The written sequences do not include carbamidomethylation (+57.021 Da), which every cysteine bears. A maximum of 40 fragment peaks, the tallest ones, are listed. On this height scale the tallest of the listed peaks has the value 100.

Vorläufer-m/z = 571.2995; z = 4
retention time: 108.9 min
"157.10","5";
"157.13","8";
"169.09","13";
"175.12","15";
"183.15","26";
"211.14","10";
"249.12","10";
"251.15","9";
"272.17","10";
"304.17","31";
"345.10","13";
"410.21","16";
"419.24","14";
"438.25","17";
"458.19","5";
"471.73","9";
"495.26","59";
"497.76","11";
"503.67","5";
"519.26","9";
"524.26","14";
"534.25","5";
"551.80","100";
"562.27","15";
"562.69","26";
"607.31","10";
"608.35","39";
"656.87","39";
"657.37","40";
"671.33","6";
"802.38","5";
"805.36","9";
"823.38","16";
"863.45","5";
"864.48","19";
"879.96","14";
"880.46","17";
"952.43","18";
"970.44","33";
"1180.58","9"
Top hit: SWLHPDSFPILGLPDFRER
ID confidence: near certain
Formula: C107H156N28O28
Monoisotopic mass: 2281.1644 Da
Precursor mass error: +2.0 ppm
Matched intensity: 74%
Neutral mass: 2281.169 Da
Stretches of unproven order: S1-H4, P5-S7, G12-L13, P14-D15, F16-E18
Identified fragments: y1 = 175.12; internal PI-CO = 183.15; internal PI = 211.14; internal LH = 251.15; y4++ = 304.17; y6++ = 410.21; y11+++ = 438.25; y8++ = 495.26; b4 = 524.26; b9++ = 534.25; y9++ = 551.80; y10++ = 608.35; y11++ = 656.87; y11++ iso1 = 657.37; y6-NH3 = 802.38; b7-H2O = 805.36; b7 = 823.38; y15++ = 879.96; y15++ iso1 = 880.46; b8-H2O = 952.43; b8 = 970.44; b10 = 1180.58

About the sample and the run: The sample material stems from Homo sapiens. Conditions of this sample: strain: U2OS; treatment: hydroxyurea; time: 24 h; extract: His10-SUMO-2 conjugate purification (denaturing). Digestion was done with trypsin. Fragmented using HCD.